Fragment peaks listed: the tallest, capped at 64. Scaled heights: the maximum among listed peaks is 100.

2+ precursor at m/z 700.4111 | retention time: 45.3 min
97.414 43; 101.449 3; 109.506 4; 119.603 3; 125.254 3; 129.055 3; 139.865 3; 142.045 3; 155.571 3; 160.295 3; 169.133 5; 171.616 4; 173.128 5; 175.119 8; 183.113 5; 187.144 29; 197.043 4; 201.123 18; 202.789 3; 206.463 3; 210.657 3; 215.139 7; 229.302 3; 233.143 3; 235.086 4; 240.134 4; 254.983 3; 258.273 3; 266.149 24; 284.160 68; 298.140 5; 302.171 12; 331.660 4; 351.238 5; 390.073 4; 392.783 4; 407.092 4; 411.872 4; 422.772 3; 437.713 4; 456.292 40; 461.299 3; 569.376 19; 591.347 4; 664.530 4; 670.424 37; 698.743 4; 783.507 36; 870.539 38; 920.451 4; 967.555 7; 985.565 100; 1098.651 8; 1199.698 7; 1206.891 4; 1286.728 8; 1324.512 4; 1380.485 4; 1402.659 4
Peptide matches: {"ISTLN[Deamidated]SLTLPALR": "secure, 99%"}
Chemical formula: C62H110N16O20 | Calculated mass: 1398.8082 Da | Intensity explained: 69%
Fragment matches: a2 = 173.128, y1 = 175.119, b2-H2O = 183.113, int TL-CO = 187.144, b2 = 201.123, int TL = 215.139, b3-H2O = 284.160, b3 = 302.171, y4 = 456.292, y5 = 569.376, y11-H2O++ = 591.347, y6 = 670.424, y7 = 783.507, y8 = 870.539, y9-H2O = 967.555, y9 = 985.565, y10 = 1098.651, y11 = 1199.698, y12 = 1286.728

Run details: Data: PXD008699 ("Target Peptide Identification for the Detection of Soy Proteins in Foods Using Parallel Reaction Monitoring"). The sample analysed here came from Glycine max. Sample conditions: material: seed (soy ingredient); extract: Tris-HCl urea DTT PVPP buffer, tryptic digest. Digestion was done with trypsin. The mass spectrometer used was Q Exactive, with HCD as the fragmentation method.